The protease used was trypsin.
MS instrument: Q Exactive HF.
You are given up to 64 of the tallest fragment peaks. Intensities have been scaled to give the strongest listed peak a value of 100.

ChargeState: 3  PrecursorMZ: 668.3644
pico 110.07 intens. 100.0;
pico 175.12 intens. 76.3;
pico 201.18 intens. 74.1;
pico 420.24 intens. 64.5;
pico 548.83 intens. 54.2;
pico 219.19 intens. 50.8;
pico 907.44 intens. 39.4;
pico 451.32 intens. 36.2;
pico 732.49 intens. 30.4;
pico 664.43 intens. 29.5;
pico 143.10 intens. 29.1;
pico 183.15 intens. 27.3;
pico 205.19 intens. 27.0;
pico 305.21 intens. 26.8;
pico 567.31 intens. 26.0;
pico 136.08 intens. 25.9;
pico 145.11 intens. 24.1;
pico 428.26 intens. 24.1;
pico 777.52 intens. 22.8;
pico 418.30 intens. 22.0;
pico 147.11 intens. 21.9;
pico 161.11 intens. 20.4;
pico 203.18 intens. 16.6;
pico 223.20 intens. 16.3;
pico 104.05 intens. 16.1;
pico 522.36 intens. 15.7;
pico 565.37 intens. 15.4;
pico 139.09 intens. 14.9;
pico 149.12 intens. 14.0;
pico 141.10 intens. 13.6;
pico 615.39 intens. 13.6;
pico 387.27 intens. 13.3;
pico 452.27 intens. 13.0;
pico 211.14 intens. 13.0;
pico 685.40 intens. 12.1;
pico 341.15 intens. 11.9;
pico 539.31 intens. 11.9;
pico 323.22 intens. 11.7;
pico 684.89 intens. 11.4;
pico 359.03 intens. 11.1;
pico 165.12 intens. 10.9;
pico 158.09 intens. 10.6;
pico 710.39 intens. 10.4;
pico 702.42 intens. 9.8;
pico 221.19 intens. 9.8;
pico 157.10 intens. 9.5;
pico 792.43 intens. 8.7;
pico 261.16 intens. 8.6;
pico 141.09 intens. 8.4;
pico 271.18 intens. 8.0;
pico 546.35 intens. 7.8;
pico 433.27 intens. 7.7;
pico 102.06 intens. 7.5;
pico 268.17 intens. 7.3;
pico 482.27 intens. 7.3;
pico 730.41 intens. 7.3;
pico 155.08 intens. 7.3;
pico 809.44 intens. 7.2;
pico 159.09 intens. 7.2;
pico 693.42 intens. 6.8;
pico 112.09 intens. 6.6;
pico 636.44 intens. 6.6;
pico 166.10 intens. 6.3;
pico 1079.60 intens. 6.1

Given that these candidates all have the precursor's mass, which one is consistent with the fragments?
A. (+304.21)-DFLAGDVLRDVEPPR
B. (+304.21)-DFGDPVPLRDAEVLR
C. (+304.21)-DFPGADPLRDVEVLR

Answer: C, (+304.21)-DFPGADPLRDVEVLR.

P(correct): 99%
Matched peaks: 175.12 y1, 387.27 y3, 615.39 y5, 730.41 y6, 548.83 y9++, 420.24 b1, 567.31 b2, 792.43 b5, 907.44 b6, 158.09 y1-NH3, 271.18 y2-NH3, 1079.60 y9-NH3, 710.39 y13-NH3++, 539.31 a2, 341.15 PGAD internal, 482.27 DPLR internal, 102.06 imm. E, 112.09 imm. R-NH3, 305.21 whole tag